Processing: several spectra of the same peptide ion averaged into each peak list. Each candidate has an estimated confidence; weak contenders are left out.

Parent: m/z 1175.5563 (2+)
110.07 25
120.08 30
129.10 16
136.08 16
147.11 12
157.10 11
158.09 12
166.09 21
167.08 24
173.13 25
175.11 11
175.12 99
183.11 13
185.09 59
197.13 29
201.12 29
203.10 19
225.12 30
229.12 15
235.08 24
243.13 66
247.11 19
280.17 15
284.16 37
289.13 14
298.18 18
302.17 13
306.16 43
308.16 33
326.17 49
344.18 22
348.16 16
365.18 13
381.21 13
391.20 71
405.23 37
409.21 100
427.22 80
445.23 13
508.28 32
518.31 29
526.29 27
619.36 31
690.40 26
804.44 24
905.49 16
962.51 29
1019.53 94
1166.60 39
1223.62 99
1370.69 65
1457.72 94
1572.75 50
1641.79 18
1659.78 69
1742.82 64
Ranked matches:
1. ELTTVM[Oxidation]SN[Deamidated]SFGFGGTNATLVMR [99%]
PTMs: oxidation on M6 and deamidation on N8 | Calculated monoisotopic mass: 2349.0981 Da | Matched intensity: 76% | Bond coverage: 19 of 21 | From protein: 3-oxoacyl-[acyl-carrier-protein] synthase 1 (fabB, P0A953) | Position in protein: 381-402 | Organism: Escherichia coli | Stretches of unproven order: E1-L2, V5-M6
Fragment annotation: imm. F 120.08; y1-NH3 158.09; int(TV-CO) 173.13; int(TT-CO) 175.11; y1 175.12; int(TV-H2O) 183.11; int(TT-H2O) 185.09; int(TV) 201.12; int(TT) 203.10; b2-H2O 225.12; int(M[Oxidation]S) 235.08; b2 243.13; int(VM[Oxidation]) 247.11; int(TTV-H2O) 284.16; y2-NH3 289.13; int(TTV) 302.17; y2 306.16; b3-H2O 326.17; b3 344.18; int(TVM[Oxidation]) 348.16; y3 405.23; b4-H2O 427.22; b4 445.23; y4 518.31; b5-H2O 526.29; y5 619.36; y6 690.40; y7 804.44; y8 905.49; y9 962.51; y10 1019.53; y11 1166.60; y12 1223.62; y13 1370.69; y14 1457.72; y15 1572.75; y16 1659.78; y17-CH4SO 1742.82

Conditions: Sample source (organism): Escherichia coli. MS2 fragmentation method: HCD.